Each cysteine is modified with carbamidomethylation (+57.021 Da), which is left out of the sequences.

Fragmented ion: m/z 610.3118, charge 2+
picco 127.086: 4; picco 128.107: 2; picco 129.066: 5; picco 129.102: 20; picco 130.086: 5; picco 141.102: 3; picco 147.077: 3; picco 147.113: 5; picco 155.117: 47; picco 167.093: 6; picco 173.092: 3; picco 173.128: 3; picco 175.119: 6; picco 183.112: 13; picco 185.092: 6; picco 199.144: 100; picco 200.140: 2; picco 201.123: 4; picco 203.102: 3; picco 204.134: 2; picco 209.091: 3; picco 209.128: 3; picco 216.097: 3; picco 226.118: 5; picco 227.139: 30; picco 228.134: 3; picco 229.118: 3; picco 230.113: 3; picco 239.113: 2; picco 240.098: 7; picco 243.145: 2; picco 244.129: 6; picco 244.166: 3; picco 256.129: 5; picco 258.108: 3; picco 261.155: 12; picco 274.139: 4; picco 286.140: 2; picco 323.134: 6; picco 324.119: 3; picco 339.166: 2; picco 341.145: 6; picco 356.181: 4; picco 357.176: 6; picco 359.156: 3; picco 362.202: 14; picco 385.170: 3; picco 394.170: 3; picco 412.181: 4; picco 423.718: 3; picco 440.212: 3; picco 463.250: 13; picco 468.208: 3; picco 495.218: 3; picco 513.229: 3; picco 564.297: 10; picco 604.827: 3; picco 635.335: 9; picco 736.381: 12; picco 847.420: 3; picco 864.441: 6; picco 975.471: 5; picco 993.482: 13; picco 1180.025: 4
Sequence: [Delta:H(2)C(2)]-TVEQTATTTNK
Confidence: favoured
Assignments: 147.11 y1, 261.16 y2, 362.20 y3, 463.25 y4, 564.30 y5, 635.34 y6, 736.38 y7, 864.44 y8, 993.48 y9, 227.14 b2, 356.18 b3, 129.10 y1-H2O, 130.09 y1-NH3, 243.15 y2-H2O, 244.13 y2-NH3, 274.14 y5-NH3^2, 847.42 y8-NH3, 423.72 y8-H2O^2, 975.47 y9-H2O, 209.13 b2-H2O, 199.14 a2, 173.09 int. TA, 185.09 int. TT-H2O, 201.12 int. VE-CO, 203.10 int. TT, 216.10 int. TN, 229.12 int. VE, 230.11 int. QT, 240.10 int. EQ-H2O, 258.11 int. EQ, 339.17 int. VEQ-H2O, 341.15 int. EQT-H2O, 357.18 int. VEQ, 359.16 int. EQT

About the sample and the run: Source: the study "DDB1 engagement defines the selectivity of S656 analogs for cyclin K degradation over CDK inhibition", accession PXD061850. Taxonomy: Homo sapiens. Sample conditions: strain: OCI-AML5; material: cells. enzyme=trypsin. Measured on Q Exactive HF (HCD).